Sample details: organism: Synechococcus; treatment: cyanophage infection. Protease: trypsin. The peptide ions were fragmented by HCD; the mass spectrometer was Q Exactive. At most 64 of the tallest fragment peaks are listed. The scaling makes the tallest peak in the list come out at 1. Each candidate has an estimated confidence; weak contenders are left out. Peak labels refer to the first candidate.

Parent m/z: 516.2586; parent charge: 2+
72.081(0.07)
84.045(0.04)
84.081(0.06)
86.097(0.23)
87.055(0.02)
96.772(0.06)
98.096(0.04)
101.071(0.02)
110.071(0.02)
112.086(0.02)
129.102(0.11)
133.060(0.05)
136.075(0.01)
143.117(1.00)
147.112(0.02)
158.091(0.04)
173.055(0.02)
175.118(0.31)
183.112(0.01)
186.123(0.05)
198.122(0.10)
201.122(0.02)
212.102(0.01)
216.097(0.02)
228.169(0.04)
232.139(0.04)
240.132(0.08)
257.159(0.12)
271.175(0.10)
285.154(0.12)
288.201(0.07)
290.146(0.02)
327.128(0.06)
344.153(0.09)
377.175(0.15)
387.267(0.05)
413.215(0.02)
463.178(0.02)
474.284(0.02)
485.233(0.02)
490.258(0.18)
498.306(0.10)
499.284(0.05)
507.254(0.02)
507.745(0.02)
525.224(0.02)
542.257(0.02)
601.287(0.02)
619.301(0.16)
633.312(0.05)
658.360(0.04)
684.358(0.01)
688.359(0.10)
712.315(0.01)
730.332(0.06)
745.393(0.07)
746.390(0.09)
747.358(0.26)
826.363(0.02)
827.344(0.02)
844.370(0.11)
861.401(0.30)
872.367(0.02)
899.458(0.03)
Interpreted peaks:
| m/z | ion |
|---|---|
| 175.118 | y1 +R |
| 290.146 | y2 +D |
| 377.175 | y3 +S |
| 490.258 | y4 +L |
| 619.301 | y5 +E |
| 747.358 | y6 +Q |
| 861.401 | y7 +N |
| 285.154 | b2 +[Carbamidomethyl]-LN |
| 413.215 | b3 +Q |
| 542.257 | b4 +E |
| 158.091 | y1-NH3 |
| 601.287 | y5-H2O |
| 730.332 | y6-NH3 |
| 844.370 | y7-NH3 |
| 525.224 | b4-NH3 |
| 143.117 | a1 |
| 257.159 | a2 |
| 507.254 | prec-H2O++ |
| 507.745 | prec-NH3++ |
| 183.112 | int(LS-H2O) |
| 201.122 | int(LS) |
| 485.233 | int(NQEL) |
| 84.045 | E-H2O immonium |
| 86.097 | L/I immonium |
| 87.055 | N immonium |
| 101.071 | Q immonium |
| 112.086 | R-NH3 immonium |
Best hit: [Carbamidomethyl]-LNQELSDR
Reliability: probable
Modifications: carbamidomethylation on the N-terminus; Chemical formula: C41H70N14O17; Calculated monoisotopic mass: 1030.5043 Da; Intensity explained: 65%; Stretches of unproven order: none